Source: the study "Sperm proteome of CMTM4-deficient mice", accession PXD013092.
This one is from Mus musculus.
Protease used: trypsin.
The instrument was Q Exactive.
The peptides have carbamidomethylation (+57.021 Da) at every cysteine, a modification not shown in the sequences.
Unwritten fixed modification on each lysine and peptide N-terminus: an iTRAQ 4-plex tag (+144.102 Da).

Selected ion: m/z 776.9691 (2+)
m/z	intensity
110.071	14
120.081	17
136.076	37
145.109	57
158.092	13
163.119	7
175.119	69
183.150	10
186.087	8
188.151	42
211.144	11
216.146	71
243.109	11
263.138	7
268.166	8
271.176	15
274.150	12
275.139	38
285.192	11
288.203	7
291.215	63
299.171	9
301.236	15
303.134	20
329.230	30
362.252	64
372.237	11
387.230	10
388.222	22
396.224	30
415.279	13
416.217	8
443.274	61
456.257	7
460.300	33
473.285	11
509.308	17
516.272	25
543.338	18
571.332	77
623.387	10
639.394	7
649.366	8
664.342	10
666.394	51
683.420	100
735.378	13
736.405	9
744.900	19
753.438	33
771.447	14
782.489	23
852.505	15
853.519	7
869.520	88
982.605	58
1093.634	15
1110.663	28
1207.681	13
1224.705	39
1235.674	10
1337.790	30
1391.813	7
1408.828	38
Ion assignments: 175.12 is y1 +R, 288.20 is y2 +L, 473.29 is y4 +GQ, 683.42 is y6 +PL, 782.49 is y7 +V, 869.52 is y8 +S, 982.61 is y9 +L, 1110.66 is y10 +Q, 1224.71 is y11 +N, 1337.79 is y12 +L, 216.15 is b1 +A, 329.23 is b2 +L, 443.27 is b3 +N, 571.33 is b4 +Q, 771.45 is b6 +LS, 158.09 is y1-NH3, 271.18 is y2-NH3, 456.26 is y4-NH3, 1093.63 is y10-NH3, 1207.68 is y11-NH3, 753.44 is b6-H2O, 852.51 is b7-H2O, 188.15 is a1, 301.24 is a2, 415.28 is a3, 543.34 is a4, 183.15 is int. PL-CO, 186.09 is int. GQ, 211.14 is int. PL, 243.11 is int. NQ, 268.17 is int. PLG, 299.17 is int. LGQ, 396.22 is int. PLGQ, 509.31 is int. PLGQL, 145.11 is cleaved tag
Ranked matches:
- ALNQLSVPLGQLR, 99%
Formula: C66[13C]3H121N20[15N]O19
Intensity explained: 64%
Cleavages seen: 10 of 12
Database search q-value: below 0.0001
Species: Mus musculus